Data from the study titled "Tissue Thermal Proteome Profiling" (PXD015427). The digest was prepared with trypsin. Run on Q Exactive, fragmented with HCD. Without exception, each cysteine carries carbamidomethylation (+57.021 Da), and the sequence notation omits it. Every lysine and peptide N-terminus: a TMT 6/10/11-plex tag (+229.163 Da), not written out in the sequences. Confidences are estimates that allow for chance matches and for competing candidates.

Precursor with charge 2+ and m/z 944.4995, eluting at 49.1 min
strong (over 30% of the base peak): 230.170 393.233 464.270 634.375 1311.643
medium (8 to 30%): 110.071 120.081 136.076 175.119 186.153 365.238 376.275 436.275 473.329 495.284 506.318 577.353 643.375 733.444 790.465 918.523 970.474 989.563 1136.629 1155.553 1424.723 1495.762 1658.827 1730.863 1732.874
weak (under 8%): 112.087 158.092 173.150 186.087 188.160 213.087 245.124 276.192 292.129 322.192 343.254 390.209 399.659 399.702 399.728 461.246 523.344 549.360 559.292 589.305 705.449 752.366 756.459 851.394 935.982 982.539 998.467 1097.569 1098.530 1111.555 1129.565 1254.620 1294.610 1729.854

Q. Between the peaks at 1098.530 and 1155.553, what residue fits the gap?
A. The observed gap, 57.023, agrees with the residue mass of glycine (G), 57.021.

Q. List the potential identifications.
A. YAIGVGQAFYQAQSR
Confidence: 99%

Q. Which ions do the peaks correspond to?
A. 112.087: imm(R-NH3), 120.081: imm(F), 136.076: imm(Y), 158.092: y1-NH3, 175.119: y1, 186.087: internal-GQ, 230.170: whole tag, 245.124: y2-NH3, 292.129: internal-YQ, 365.238: a1, 390.209: y3, 393.233: b1, 436.275: a2, 461.246: y4, 464.270: b2, 549.360: a3, 577.353: b3, 589.305: y5, 634.375: b4, 705.449: a5, 733.444: b5, 752.366: y6, 790.465: b6, 918.523: b7, 935.982: precursor-NH3 2+, 970.474: y8, 989.563: b8, 1098.530: y9, 1136.629: b9, 1155.553: y10, 1254.620: y11, 1294.610: y12-NH3, 1311.643: y12, 1424.723: y13, 1495.762: y14

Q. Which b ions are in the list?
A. b1, b2, b3, b4, b5, b6, b7, b8 and b9.

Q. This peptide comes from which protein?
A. Integrin subunit alpha X (Itgax, A0A8I5ZWP3), residues 284 to 298 (not unique: other genes encoding it, 1).